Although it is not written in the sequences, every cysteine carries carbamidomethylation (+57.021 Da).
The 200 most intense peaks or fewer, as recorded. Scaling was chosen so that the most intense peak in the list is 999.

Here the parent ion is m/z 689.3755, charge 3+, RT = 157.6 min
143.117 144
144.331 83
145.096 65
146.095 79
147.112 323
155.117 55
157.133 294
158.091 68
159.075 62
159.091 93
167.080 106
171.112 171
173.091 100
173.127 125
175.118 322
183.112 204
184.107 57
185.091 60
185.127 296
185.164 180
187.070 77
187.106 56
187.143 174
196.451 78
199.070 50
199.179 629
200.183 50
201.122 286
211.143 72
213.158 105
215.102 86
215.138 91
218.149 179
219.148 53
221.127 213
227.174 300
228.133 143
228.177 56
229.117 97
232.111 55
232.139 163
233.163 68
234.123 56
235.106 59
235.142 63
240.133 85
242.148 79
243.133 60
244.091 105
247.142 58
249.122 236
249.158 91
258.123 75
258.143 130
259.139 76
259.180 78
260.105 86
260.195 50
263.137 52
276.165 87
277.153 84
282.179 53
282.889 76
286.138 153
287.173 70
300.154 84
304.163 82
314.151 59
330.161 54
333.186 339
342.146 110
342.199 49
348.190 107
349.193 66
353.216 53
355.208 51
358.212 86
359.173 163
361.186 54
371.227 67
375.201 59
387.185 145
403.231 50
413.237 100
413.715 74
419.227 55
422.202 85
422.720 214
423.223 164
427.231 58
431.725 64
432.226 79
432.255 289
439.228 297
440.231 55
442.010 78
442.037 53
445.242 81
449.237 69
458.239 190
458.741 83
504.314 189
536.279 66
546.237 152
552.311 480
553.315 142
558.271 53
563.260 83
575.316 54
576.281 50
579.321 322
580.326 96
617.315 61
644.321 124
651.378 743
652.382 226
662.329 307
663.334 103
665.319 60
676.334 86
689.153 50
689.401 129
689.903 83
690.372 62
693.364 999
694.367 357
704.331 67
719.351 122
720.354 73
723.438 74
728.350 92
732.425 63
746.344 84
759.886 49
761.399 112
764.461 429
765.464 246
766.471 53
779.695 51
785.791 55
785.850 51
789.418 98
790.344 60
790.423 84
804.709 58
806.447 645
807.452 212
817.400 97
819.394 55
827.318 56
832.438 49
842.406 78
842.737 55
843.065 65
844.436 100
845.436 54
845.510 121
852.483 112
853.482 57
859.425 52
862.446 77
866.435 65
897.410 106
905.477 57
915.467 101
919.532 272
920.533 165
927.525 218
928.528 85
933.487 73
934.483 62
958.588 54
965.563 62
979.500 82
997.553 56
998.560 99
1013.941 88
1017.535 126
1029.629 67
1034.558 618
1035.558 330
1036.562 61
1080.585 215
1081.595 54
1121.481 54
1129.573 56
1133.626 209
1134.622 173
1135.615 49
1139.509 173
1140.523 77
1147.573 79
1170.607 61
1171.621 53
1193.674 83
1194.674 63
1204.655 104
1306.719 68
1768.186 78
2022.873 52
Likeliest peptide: QMVFGVVTAVDLLNFVTGR
Confidence in the match: 99%
Calculated mass: 2065.1030 Da
Error: +0.8 ppm
Intensity explained: 36%
Backbone bonds with an ion: 16 of 18
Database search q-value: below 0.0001
Residues whose order the peaks leave open: Q1-M2, F4-G5
Peak annotations:
| m/z | ion |
|---|---|
| 158.091 | y1-NH3 |
| 175.118 | y1 |
| 232.111 | a2 |
| 232.139 | y2 |
| 240.133 | int. VTG-H2O |
| 258.143 | int. VTG |
| 260.105 | b2 |
| 286.138 | int. AVD |
| 304.163 | int. VFG |
| 333.186 | y3 |
| 342.146 | b3-NH3 |
| 342.199 | int. DLL |
| 348.190 | int. FVT |
| 359.173 | b3 |
| 361.186 | int. NFV |
| 371.227 | int. VVTA |
| 375.201 | int. LNF |
| 387.185 | int. TAVD |
| 403.231 | int. VFGV |
| 432.255 | y4 |
| 546.237 | b5-NH3 |
| 563.260 | b5 |
| 579.321 | y5 |
| 580.326 | y5 M+1 |
| 644.321 | b6-H2O |
| 662.329 | b6 |
| 663.334 | b6 M+1 |
| 676.334 | y6-NH3 |
| 693.364 | y6 |
| 694.367 | y6 M+1 |
| 761.399 | b7 |
| 789.418 | y7-NH3 |
| 790.423 | y7-NH3 M+1 |
| 806.447 | y7 |
| 807.452 | y7 M+1 |
| 844.436 | b8-H2O |
| 845.436 | b8-H2O M+1 |
| 862.446 | b8 |
| 915.467 | b9-H2O |
| 919.532 | y8 |
| 920.533 | y8 M+1 |
| 933.487 | b9 |
| 934.483 | b9 M+1 |
| 1017.535 | y9-NH3 |
| 1034.558 | y9 |
| 1035.558 | y9 M+1 |
| 1036.562 | y9 M+2 |
| 1129.573 | b11-H2O |
| 1133.626 | y10 |
| 1134.622 | y10 M+1 |
| 1147.573 | b11 |
| 1204.655 | y11 |

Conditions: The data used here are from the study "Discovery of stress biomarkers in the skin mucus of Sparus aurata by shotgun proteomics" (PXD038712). The sample was taken from Sparus aurata. Sample conditions: material: skin mucus; treatment: hypoxia. The proteins underwent trypsin digestion. Measured on Q Exactive.